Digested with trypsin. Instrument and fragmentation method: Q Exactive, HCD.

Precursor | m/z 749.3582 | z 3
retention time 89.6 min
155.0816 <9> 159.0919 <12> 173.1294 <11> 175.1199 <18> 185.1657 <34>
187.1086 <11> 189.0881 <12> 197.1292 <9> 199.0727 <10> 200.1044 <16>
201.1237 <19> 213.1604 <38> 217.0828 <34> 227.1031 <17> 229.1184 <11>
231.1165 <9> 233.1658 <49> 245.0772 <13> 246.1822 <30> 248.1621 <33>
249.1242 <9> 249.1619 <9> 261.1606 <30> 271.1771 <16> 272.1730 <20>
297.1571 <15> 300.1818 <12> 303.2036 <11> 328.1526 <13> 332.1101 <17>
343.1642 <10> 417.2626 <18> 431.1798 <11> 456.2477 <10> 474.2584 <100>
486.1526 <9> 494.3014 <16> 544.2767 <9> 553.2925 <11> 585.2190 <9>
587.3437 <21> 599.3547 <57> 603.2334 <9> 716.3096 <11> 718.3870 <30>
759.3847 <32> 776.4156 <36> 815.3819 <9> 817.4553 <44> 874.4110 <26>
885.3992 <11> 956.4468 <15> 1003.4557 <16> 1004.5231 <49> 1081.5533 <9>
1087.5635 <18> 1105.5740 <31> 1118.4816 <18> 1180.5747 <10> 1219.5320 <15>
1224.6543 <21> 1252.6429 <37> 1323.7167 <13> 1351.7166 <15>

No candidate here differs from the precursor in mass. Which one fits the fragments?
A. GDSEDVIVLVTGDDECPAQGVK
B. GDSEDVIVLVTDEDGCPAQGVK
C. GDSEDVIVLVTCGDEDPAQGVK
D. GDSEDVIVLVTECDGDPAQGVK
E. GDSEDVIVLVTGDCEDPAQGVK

(B)

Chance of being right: 99%
Labelled peaks: [(246.18, "y2"), (297.16, "int(PAQ)"), (300.18, "y6++"), (303.20, "y3"), (332.11, "int(DSE)"), (431.18, "int(SEDV)"), (486.15, "b5-H2O"), (585.22, "b6-H2O"), (599.35, "y6"), (603.23, "b6"), (716.31, "b7"), (759.38, "y8"), (815.38, "b8"), (874.41, "y9"), (1003.46, "y10"), (1118.48, "y11"), (1219.53, "y12")]